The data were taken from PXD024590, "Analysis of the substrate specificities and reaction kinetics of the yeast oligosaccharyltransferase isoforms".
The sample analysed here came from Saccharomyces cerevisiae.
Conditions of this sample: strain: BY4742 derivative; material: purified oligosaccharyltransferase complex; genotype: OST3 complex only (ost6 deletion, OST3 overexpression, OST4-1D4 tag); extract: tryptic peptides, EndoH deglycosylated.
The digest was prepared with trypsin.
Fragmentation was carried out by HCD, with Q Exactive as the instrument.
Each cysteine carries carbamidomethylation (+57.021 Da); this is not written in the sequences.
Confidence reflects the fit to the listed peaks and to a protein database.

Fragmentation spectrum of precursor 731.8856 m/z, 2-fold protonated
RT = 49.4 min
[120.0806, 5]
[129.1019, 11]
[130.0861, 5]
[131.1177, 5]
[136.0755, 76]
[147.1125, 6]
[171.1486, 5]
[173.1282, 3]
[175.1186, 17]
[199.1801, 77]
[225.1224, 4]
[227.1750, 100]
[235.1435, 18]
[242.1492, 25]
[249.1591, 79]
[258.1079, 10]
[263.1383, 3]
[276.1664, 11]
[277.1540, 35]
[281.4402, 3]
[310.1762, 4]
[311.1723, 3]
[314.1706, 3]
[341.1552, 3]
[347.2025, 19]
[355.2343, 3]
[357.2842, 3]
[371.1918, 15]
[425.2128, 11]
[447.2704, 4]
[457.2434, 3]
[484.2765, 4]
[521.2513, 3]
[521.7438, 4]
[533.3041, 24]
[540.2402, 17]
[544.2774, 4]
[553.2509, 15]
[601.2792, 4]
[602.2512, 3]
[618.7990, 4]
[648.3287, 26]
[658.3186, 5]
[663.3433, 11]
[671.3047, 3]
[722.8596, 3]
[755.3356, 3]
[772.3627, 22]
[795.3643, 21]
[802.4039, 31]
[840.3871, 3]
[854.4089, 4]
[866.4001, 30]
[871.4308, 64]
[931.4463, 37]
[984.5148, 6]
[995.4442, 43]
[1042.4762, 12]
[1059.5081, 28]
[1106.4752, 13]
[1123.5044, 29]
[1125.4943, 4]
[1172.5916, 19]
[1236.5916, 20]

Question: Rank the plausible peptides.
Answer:
1. ILIQEAM(ox)DSVATR (secure)

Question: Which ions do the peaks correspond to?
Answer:
227.1750 b2
199.1801 a2
995.4442 y9
931.4463 y9-CH4SO
802.4039 y8-CH4SO
866.4001 y8
1123.5044 y10
1059.5081 y10-CH4SO
648.3287 y6
242.1492 int IQ
533.3041 y5
795.3643 y7
1236.5916 y11
347.2025 y3
1172.5916 y11-CH4SO
175.1186 y1
553.2509 y10-H2O²⁺
371.1918 int IQE
1106.4752 y10-NH3
276.1664 y2
258.1079 int QE
484.2765 int LIQE
618.7990 y11²⁺
355.2343 int LIQ

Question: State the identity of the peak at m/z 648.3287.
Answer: m/z 648.3287, ion y6, the last 6 residues (DSVATR), charge 1+.